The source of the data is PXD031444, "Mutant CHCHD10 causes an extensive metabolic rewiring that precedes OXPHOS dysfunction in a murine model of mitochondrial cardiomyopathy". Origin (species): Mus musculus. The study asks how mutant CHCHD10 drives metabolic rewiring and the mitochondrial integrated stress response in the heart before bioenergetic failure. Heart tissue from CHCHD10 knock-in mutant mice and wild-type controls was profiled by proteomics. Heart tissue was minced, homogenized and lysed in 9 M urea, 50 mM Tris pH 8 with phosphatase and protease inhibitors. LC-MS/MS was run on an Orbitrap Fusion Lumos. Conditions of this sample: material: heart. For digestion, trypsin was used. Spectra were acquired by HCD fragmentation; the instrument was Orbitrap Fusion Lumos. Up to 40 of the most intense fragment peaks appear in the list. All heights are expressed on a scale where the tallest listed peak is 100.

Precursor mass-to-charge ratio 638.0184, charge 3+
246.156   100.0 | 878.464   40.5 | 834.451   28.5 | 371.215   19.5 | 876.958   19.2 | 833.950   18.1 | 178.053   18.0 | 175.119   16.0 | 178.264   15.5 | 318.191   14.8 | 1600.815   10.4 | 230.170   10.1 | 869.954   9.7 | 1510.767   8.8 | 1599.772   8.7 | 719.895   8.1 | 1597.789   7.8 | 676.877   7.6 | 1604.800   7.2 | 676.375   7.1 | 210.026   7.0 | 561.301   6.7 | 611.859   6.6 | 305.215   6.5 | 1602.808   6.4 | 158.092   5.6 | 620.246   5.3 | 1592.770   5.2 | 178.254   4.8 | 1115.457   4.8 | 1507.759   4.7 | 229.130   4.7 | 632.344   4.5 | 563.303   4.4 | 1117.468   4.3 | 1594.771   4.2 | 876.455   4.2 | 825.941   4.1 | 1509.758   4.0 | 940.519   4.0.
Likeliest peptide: [+304.2071]-NK[+304.2071]NQEESIDAR (confidence 99%)
Modified residues: a TMTpro tag on the N-terminus and a TMTpro tag on K2
Error: +1.4 ppm
Share of listed intensity explained: 46%
Species: Mus musculus
Order taken from the database: N1-E5, I8-D9
Identified fragments:
* 246.16 = y2
* 834.45 = b9^2 13C
* 833.95 = b9^2
* 175.12 = y1
* 719.90 = b7^2
* 676.88 = b6^2 13C
* 676.38 = b6^2
* 561.30 = y5
* 611.86 = b5^2
* 305.22 = cleaved tag
* 158.09 = y1-NH3
* 229.13 = y2-NH3
* 632.34 = prec-NH3^3